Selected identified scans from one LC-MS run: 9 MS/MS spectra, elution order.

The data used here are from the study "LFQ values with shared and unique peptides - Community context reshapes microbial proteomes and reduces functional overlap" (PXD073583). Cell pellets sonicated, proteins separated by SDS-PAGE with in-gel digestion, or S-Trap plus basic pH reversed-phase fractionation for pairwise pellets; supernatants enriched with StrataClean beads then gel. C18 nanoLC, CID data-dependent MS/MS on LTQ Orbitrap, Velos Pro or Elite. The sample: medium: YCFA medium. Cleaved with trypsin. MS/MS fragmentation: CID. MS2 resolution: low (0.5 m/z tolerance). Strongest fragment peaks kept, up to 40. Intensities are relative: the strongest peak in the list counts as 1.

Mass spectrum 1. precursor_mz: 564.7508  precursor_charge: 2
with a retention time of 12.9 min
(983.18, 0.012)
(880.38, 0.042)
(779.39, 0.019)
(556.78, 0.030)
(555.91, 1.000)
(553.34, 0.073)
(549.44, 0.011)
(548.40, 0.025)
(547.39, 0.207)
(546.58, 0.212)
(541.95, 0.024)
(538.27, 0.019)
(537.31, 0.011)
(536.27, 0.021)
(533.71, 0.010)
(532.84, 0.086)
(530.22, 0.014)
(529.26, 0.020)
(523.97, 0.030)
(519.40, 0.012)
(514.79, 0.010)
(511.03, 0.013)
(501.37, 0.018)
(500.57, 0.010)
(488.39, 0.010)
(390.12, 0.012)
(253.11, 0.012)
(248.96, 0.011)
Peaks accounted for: [(536.27, "y4"), (880.38, "y7 +TNE"), (555.91, "precursor-H2O^2+")]
Best candidate: M(+15.99)TTNEM(+15.99)IEK
How sure: good, 90%
PTMs: oxidation on M1 and oxidation on M6 | Calculated monoisotopic mass: 1127.4839 Da | Matched intensity: 54% | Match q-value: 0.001 | Species: Butyrivibrio fibrisolvens

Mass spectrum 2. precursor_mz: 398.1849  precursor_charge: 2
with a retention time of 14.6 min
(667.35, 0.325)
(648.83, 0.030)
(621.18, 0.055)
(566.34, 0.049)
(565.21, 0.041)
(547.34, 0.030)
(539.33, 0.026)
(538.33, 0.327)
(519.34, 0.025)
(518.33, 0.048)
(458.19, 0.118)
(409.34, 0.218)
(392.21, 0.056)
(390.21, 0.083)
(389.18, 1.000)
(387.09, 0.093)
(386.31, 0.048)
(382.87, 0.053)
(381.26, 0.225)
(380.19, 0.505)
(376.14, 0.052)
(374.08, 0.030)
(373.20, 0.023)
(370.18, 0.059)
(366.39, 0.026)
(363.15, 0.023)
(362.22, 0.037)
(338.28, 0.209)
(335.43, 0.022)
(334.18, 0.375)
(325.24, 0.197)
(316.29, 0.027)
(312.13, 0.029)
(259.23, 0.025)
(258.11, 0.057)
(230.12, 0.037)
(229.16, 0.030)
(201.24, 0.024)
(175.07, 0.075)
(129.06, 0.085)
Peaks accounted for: [(175.07, "y1 +R"), (338.28, "y2 +Y"), (409.34, "y3 +A"), (538.33, "y4 +E"), (667.35, "y5 +E"), (334.18, "y5^2+"), (129.06, "b2 +GA"), (258.11, "b3 +E"), (387.09, "b4 +E"), (458.19, "b5 +A"), (621.18, "b6 +Y"), (392.21, "y3-NH3"), (325.24, "y5-H2O^2+"), (230.12, "a3"), (389.18, "precursor-H2O^2+"), (539.33, "y4 isotope")]
Best candidate: GAEEAYR
How sure: firm, 98%
PTMs: none | Calculated monoisotopic mass: 794.3559 Da | Matched intensity: 68% | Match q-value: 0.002 | Species: Butyrivibrio fibrisolvens

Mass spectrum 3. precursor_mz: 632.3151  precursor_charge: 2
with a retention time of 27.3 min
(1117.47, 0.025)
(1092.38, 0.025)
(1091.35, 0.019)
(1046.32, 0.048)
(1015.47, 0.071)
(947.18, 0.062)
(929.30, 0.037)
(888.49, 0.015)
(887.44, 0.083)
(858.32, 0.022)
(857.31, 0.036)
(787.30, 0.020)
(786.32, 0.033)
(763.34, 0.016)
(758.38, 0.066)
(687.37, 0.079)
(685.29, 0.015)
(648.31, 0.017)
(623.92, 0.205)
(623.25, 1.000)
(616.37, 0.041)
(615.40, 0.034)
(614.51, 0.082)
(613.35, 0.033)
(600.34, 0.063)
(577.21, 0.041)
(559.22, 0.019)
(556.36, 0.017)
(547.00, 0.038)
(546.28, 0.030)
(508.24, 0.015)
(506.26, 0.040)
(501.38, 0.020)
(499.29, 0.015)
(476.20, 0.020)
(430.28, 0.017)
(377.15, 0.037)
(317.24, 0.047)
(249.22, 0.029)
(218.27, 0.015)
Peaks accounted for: [(317.24, "y3 +VAK"), (430.28, "y4 +I"), (501.38, "y5 +A"), (616.37, "y6 +D"), (687.37, "y7 +A"), (758.38, "y8 +A"), (887.44, "y9 +E"), (1015.47, "y10 +Q"), (377.15, "b3 +M(+15.99)TQ"), (506.26, "b4 +E"), (577.21, "b5 +A"), (648.31, "b6 +A"), (763.34, "b7 +D"), (1046.32, "b10 +AIV"), (1117.47, "b11 +A"), (559.22, "b5-H2O"), (929.30, "b9-H2O"), (623.25, "precursor-H2O^2+"), (888.49, "y9 isotope")]
Best candidate: M(+15.99)TQEAADAIVAK
How sure: firm, 99%
PTMs: oxidation on M1 | Calculated monoisotopic mass: 1262.6177 Da | Matched intensity: 67% | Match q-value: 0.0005 | Species: Butyrivibrio fibrisolvens

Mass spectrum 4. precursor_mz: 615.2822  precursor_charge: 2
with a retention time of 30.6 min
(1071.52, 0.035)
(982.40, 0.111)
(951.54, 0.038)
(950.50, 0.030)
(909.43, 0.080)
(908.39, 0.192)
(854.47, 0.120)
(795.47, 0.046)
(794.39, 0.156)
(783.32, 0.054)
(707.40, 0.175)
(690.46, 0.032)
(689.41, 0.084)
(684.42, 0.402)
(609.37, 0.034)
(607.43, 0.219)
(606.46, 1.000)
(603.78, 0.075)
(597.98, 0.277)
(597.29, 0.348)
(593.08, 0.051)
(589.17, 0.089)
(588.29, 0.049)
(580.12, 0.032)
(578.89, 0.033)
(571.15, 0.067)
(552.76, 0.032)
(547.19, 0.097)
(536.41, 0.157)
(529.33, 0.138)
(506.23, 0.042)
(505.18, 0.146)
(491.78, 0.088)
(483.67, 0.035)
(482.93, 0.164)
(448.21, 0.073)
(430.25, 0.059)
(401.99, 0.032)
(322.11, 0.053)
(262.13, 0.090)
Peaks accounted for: [(262.13, "y2 +SR"), (448.21, "y3 +W"), (707.40, "y6 +TTG"), (794.39, "y7 +S"), (908.39, "y8 +N"), (1071.52, "y9 +Y"), (536.41, "y9^2+"), (322.11, "b3 +TGY"), (430.25, "y3-H2O"), (588.29, "y5-H2O"), (589.17, "y5-NH3"), (689.41, "y6-H2O"), (950.50, "b9-H2O"), (505.18, "y4 or b5-H2O"), (606.46, "precursor-H2O^2+"), (690.46, "y6-H2O isotope"), (795.47, "y7 isotope"), (909.43, "y8 isotope")]
Best candidate: TGYNSTTGWSR
How sure: firm, 99%
PTMs: none | Calculated monoisotopic mass: 1228.5473 Da | Matched intensity: 51% | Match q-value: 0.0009 | Species: Butyrivibrio fibrisolvens

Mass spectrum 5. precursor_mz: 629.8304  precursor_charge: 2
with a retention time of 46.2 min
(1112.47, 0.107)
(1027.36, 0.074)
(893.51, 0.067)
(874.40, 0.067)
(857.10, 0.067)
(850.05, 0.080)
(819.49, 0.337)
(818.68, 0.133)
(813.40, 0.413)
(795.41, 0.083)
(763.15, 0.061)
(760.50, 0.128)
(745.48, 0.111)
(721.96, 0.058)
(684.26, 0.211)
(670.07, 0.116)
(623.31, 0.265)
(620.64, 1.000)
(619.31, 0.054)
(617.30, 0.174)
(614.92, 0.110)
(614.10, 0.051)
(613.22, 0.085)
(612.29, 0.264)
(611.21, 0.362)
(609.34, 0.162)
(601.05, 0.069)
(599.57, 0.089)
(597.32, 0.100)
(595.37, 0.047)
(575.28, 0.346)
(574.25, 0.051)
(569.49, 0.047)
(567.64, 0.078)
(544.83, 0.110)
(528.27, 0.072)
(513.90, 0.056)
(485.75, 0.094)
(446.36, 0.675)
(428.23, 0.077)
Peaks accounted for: [(446.36, "y4"), (575.28, "y5 +E"), (745.48, "y7 +LG"), (874.40, "y8 +E"), (544.83, "y10^2+ +TL"), (684.26, "b7"), (813.40, "b8 +E"), (1112.47, "b11 +PSD"), (428.23, "y4-H2O"), (609.34, "b6-H2O"), (795.41, "b8-H2O"), (620.64, "precursor-H2O^2+")]
Best candidate: AVTLELGEPSDK
How sure: firm, 99%
PTMs: none | Calculated monoisotopic mass: 1257.6452 Da | Matched intensity: 51% | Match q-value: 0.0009 | Species: Butyrivibrio fibrisolvens

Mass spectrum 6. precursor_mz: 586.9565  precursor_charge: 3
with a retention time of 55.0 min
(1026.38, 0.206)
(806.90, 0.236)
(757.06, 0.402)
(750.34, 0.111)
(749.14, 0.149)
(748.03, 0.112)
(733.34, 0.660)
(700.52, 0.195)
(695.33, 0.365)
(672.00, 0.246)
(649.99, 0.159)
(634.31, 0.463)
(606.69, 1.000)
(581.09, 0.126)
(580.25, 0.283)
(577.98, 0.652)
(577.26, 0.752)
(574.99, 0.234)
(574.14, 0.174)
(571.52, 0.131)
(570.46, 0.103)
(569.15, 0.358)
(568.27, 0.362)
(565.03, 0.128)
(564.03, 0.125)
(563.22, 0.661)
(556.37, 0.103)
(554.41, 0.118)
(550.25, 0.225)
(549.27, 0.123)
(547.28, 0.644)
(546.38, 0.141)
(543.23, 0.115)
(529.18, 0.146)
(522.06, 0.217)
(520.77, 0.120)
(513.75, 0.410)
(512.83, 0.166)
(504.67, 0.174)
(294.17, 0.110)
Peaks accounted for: [(547.28, "y5"), (634.31, "y6 +S"), (733.34, "y7 +V"), (1026.38, "b8"), (513.75, "b8^2+"), (563.22, "b9^2+ +V"), (606.69, "b10^2+ +S"), (806.90, "b14^2+"), (529.18, "y5-H2O"), (554.41, "b9-H2O^2+")]
Best candidate: SREFTEYIVSGDLDK
How sure: good, 90%
PTMs: none | Calculated monoisotopic mass: 1757.8472 Da | Matched intensity: 41% | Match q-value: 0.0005 | Species: Butyrivibrio fibrisolvens

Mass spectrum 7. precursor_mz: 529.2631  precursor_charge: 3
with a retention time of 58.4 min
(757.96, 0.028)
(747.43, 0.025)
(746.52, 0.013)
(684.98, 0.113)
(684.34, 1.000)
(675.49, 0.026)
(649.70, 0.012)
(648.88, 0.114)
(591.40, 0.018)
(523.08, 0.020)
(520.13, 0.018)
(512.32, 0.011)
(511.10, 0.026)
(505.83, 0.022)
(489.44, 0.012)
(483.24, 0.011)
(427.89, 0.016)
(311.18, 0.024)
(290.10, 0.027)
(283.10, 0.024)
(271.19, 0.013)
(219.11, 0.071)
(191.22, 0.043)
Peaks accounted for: [(648.88, "y11^2+"), (684.34, "y12^2+ +A"), (757.96, "y13^2+ +F"), (505.83, "y13^3+"), (219.11, "b2 +AF"), (290.10, "b3 +A"), (311.18, "b6^2+ +DSE"), (747.43, "y6-H2O"), (675.49, "y12-H2O^2+"), (191.22, "a2")]
Best candidate: AFADSESLVKDFEK
How sure: good, 90%
PTMs: none | Calculated monoisotopic mass: 1584.7672 Da | Matched intensity: 82% | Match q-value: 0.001 | Species: Butyrivibrio fibrisolvens

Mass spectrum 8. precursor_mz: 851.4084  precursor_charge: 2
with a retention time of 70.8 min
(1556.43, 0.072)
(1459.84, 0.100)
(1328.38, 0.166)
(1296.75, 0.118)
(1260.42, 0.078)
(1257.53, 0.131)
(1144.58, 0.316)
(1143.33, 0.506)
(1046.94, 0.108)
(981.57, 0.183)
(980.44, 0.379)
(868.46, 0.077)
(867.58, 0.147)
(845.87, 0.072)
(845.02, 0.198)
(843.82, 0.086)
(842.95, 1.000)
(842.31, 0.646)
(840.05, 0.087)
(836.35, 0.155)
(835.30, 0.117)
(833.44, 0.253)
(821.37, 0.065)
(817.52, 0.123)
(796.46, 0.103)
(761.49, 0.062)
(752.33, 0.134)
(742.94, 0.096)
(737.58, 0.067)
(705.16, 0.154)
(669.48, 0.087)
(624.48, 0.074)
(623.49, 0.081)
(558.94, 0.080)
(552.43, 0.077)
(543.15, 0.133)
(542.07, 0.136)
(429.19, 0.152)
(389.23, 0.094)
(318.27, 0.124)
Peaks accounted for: [(389.23, "y3 +LEK"), (552.43, "y4 +Y"), (623.49, "y5 +A"), (752.33, "y6 +E"), (867.58, "y7 +D"), (980.44, "y8 +L"), (1143.33, "y9 +Y"), (835.30, "b7"), (429.19, "b4-NH3"), (542.07, "b5-NH3"), (705.16, "b6-NH3"), (817.52, "b7-H2O"), (842.31, "precursor-H2O^2+"), (868.46, "y7 isotope"), (981.57, "y8 isotope")]
Best candidate: QDMALYLDEAYLEK
How sure: firm, 99%
PTMs: none | Calculated monoisotopic mass: 1700.7967 Da | Matched intensity: 44% | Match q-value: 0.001 | Species: Butyrivibrio fibrisolvens

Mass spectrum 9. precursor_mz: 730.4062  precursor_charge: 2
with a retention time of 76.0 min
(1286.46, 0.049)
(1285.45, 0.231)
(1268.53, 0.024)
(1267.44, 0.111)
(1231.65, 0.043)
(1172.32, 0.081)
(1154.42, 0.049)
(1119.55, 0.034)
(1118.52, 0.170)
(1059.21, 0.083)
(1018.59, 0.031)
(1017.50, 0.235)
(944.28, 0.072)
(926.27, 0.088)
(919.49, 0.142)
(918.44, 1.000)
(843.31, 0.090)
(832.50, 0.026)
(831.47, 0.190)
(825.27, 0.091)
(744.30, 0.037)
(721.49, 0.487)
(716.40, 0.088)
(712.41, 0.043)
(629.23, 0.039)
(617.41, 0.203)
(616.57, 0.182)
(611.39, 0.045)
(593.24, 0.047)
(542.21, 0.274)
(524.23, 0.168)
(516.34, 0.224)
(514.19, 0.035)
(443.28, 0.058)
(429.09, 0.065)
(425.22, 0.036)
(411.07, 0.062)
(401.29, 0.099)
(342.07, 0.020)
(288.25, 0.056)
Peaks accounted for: [(288.25, "y2 +LR"), (401.29, "y3 +L"), (516.34, "y4 +D"), (617.41, "y5 +T"), (716.40, "y6 +V"), (831.47, "y7 +D"), (918.44, "y8 +S"), (1017.50, "y9 +V"), (1118.52, "y10 +T"), (1231.65, "y11 +L"), (616.57, "y11^2+"), (342.07, "b3 +IDL"), (443.28, "b4 +T"), (542.21, "b5 +V"), (629.23, "b6 +S"), (744.30, "b7 +D"), (843.31, "b8 +V"), (944.28, "b9 +T"), (1172.32, "b11 +DL"), (1285.45, "b12 +L"), (425.22, "b4-H2O"), (524.23, "b5-H2O"), (611.39, "b6-H2O"), (825.27, "b8-H2O"), (926.27, "b9-H2O"), (1154.42, "b11-H2O"), (1267.44, "b12-H2O"), (514.19, "a5"), (721.49, "precursor-H2O^2+"), (832.50, "y7 isotope"), (919.49, "y8 isotope"), (1018.59, "y9 isotope"), (1119.55, "y10 isotope"), (1268.53, "b12-H2O isotope"), (1286.46, "b12 isotope")]
Best candidate: IDLTVSDVTDLLR
How sure: firm, 99%
PTMs: none | Calculated monoisotopic mass: 1458.7930 Da | Matched intensity: 94% | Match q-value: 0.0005 | Species: Butyrivibrio fibrisolvens